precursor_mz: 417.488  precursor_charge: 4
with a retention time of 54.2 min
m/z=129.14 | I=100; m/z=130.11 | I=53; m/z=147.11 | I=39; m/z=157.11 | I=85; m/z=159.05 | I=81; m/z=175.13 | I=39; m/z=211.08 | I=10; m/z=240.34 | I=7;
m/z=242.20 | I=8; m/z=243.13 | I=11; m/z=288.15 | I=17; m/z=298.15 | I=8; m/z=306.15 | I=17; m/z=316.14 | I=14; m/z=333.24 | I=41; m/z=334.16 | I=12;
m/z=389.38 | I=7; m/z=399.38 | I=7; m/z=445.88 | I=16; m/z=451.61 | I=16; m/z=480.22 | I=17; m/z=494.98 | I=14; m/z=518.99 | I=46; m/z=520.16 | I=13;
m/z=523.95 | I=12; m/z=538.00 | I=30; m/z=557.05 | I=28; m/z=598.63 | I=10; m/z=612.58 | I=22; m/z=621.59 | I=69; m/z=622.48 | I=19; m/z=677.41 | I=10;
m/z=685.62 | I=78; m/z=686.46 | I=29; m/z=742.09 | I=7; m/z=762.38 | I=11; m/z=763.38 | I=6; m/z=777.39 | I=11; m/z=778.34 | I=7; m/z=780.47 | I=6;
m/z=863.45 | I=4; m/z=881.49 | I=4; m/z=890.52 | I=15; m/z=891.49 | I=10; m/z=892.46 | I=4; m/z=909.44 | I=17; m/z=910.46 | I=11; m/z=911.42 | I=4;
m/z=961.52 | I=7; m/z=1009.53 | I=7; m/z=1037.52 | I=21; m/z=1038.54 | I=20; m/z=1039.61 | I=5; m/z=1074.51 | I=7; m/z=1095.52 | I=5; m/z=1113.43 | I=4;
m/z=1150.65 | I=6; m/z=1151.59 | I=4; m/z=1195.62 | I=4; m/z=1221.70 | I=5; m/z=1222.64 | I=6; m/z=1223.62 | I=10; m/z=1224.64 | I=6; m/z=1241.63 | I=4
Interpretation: LALKESRFELFWK
Estimated confidence: 99%
Chemical formula: C81H123N19O19
Bonds covered: 9 of 12
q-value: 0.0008
Protein: Myb-binding protein 1A (Mybbp1a, Q7TPV4)
Position in protein: 272-284
Order taken from the database: S6-E9
Interpreted peaks:
  147.11 y1+
  333.24 y2+
  480.22 y3+
  557.05 y8++
  1241.63 y9+
  621.59 y9++
  685.62 y10++
  742.09 y11++
  494.98 y11+++
  777.39 y12++
  518.99 y12+++
  298.15 b3+
  1074.51 b9+
  538.00 b9++
  445.88 b11+++
  129.14 y1-H2O+
  1095.52 y8-NH3+
  1223.62 y9-H2O+
  780.47 b7-H2O+
  157.11 a2+
  316.14 y2-NH3+ or b8+++
  159.05 imm W

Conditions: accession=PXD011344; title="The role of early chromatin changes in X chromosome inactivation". Taxon: Mus musculus. Sample details: strain: TX1072 female embryonic stem cell line or derived clone; material: embryonic stem cell nuclear extract; extract: anti-FLAG immunoprecipitation, on-bead digest. Protease for the digest: trypsin. Peptides were fragmented with HCD and the spectra were recorded on Orbitrap Fusion. Fragment tolerance: 0.5 m/z.